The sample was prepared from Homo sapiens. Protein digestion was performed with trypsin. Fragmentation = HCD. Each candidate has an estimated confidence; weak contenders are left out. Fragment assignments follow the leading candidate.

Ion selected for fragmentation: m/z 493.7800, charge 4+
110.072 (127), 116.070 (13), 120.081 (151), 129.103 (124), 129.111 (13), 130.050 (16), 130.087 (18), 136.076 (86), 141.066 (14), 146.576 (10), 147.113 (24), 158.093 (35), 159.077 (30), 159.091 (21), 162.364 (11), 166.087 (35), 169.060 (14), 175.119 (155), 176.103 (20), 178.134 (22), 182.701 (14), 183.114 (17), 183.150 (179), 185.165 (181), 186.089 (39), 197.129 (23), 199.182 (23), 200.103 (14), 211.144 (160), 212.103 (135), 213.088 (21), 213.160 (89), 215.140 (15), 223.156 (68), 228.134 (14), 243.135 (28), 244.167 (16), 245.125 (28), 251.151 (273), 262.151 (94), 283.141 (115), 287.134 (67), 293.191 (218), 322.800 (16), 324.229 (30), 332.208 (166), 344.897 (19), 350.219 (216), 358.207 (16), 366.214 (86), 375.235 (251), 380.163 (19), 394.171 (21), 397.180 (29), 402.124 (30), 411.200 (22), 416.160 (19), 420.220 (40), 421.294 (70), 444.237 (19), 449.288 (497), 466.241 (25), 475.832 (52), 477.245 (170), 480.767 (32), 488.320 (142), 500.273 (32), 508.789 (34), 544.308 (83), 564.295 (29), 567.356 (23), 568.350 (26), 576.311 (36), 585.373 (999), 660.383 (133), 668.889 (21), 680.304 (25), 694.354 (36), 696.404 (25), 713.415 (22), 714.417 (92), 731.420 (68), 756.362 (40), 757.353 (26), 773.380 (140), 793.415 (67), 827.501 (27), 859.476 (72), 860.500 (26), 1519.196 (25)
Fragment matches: 175.119 y(1) +R | 262.151 y(2) +S | 375.235 y(3) +L | 488.320 y(4) +L | 585.373 y(5) +P | 293.191 y(5)++ | 714.417 y(6) +E | 827.501 y(7) +L | 251.151 b(2) +HL | 350.219 b(3) +V | 449.288 b(4) +V | 660.383 b(6) +PN | 731.420 b(7) +A | 366.214 b(7)++ | 859.476 b(8) +Q | 480.767 b(9)++ +T | 158.093 y(1)-NH3 | 245.125 y(2)-NH3 | 358.207 y(3)-NH3 | 568.350 y(5)-NH3 | 696.404 y(6)-H2O | 332.208 b(3)-H2O | 713.415 b(7)-H2O | 500.273 b(10)-H2O++ | 223.156 a(2) | 421.294 a(4) | 141.066 internal TG-H2O | 159.077 internal TG | 183.150 internal PL-CO | 185.165 internal LV-CO | 186.089 internal NA | 197.129 internal VP | 200.103 internal AQ | 211.144 internal PL | 212.103 internal PN | 213.160 internal LV | 215.140 internal LE-CO | 243.135 internal LE | 283.141 internal PNA | 287.134 internal QTG | 324.229 internal PLL | 411.200 internal PNAQ | 110.072 imm(H)
Top hit: HLVVPNAQTGQLEPLLSR - 0.99
Modified residues: none | Formula: C87H146N26O26 | Theoretical neutral mass: 1971.0902 Da | Mass error: +0.4 ppm | Cleavages seen: 14 of 17 | From protein: Proline dehydrogenase 1, mitochondrial (PRODH, O43272) | Protein positions: 330-347 | Organism: Homo sapiens | Stretches of unproven order: H1-L2, P5-N6, G10-Q11